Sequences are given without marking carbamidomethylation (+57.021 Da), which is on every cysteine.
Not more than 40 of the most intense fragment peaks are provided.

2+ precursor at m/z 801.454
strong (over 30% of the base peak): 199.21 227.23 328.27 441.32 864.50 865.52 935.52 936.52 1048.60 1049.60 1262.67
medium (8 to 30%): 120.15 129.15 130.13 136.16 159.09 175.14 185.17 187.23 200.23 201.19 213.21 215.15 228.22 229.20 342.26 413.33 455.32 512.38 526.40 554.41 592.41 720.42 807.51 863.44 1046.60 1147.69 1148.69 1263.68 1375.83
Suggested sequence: LIIDVLAGSQGNFVR (99%)
Matched intensity: 66% | Protein: glucose-6-phosphate dehydrogenase (NADP(+)) (A0A913XUC5) | Residues: 36-50 | Measured neutral mass: 1600.893 Da | Order taken from the database: G11-V14
Interpreted peaks: y1 = 175.14; y5 = 592.41; y6 = 720.42; y7 = 807.51; y8 = 864.50; y9 = 935.52; y10 = 1048.60; y11 = 1147.69; y12 = 1262.67; y13 = 1375.83; b2 = 227.23; b4 = 455.32; b5 = 554.41; a2 = 199.21; a5 = 526.40; Imm-F = 120.15; y8 isotope = 865.52; y9 isotope = 936.52; y10 isotope = 1049.60; y12 isotope = 1263.68

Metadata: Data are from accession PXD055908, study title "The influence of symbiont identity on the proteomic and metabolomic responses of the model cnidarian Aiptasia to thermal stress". Sample origin: Exaiptasia diaphana. Conditions of this sample: material: host tissue fraction (symbionts removed). Proteolysis: trypsin. The fragmentation method was HCD, and the measurements were made on Orbitrap Fusion Lumos. Fragments were measured at unit resolution, so match them within 0.5 m/z.